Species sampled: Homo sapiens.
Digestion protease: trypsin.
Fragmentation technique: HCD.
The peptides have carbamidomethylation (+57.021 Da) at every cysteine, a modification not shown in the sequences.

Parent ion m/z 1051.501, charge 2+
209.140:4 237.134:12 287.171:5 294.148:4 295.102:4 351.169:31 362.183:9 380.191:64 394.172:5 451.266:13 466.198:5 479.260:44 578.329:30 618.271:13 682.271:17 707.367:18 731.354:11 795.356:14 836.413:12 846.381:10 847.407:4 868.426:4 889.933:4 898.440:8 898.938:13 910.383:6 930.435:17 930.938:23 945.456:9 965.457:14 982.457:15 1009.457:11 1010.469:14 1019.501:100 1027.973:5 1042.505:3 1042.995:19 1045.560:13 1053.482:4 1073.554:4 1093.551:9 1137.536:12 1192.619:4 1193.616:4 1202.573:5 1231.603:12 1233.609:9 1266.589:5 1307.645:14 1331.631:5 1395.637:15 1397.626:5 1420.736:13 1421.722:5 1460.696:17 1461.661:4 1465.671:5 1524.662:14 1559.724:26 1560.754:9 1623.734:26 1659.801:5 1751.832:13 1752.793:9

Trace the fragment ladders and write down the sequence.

For the precursor at m/z 1051.501 in charge state 2+, the neutral mass is 2100.987 Da.

y series, read from the C-terminus, beginning at water plus a proton (19.018):
y2 294.148: +275.130 = possibly F + Q, or K + M(+15.99)
y3 351.169: +57.021 = G
y4 466.198: +115.029 = D
y6 682.271: +216.073 = possibly D + T, or E + S
y7 795.356: +113.085 = L/I
y8 910.383: +115.027 = D
y9 1009.457: +99.074 = V
y10 1137.536: +128.079 = K
y11 1266.589: +129.053 = E
y12 1395.637: +129.048 = E
y13 1524.662: +129.025 = E
y14 1623.734: +99.072 = V
Gap from the last y ion to MH+: 478.26 = a gap, not read here

Take a proton (1.007) as the start and read the b series from the N-terminus:
b(n) 380.191: +379.184 = a gap, not read here
b(n) 479.260: +99.069 = V
b(n) 578.329: +99.069 = V
b(n) 707.367: +129.038 = E
b(n) 836.413: +129.046 = E
b(n) 965.457: +129.044 = E
b(n) 1093.551: +128.094 = K
b(n) 1192.619: +99.068 = V
b(n) 1307.645: +115.026 = D
b(n) 1420.736: +113.091 = L/I
b(n) 1751.832: +331.096 = a gap, not read here
Gap from the last b ion to MH+ - H2O: 332.15 = a gap, not read here

Result: [379.184 Da]VVEEEKVDL[216.073 Da]DG[275.130 Da], incomplete where a mass is shown. Any L could be I.

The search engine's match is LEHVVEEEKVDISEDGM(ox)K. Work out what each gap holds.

LEH weighs 379.186, for the gap of 379.184.
SE weighs 216.075, for the gap of 216.073.
M(ox)K weighs 275.130, for the gap of 275.130.
Peptide mass: 2100.989 Da (calculated).

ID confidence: 0.99
Peak identities:
* 209.14 = int. HV-CO
* 237.13 = int. HV
* 287.17 = y3-CH4SO
* 294.15 = y2
* 351.17 = y3
* 362.18 = b3-H2O
* 380.19 = b3
* 451.27 = a4
* 466.20 = y4
* 479.26 = b4
* 578.33 = b5
* 618.27 = y6-CH4SO
* 682.27 = y6
* 707.37 = b6
* 731.35 = y7-CH4SO
* 795.36 = y7
* 836.41 = b7
* 846.38 = y8-CH4SO
* 898.44 = y16-CH4SO^2
* 898.94 = y16-CH4SO^2 isotope
* 910.38 = y8
* 930.44 = y16^2
* 930.94 = y16^2 isotope
* 945.46 = y9-CH4SO
* 965.46 = b8
* 1009.46 = y9
* 1010.47 = y9 isotope
* 1019.50 = precursor-CH4SO^2
* 1042.51 = precursor-H2O^2
* 1043.00 = precursor-NH3^2
* 1093.55 = b9
* 1137.54 = y10
* 1192.62 = b10
* 1193.62 = b10 isotope
* 1266.59 = y11
* 1307.65 = b11
* 1331.63 = y12-CH4SO
* 1395.64 = y12
* 1420.74 = b12
* 1524.66 = y13
* 1623.73 = y14
* 1751.83 = b15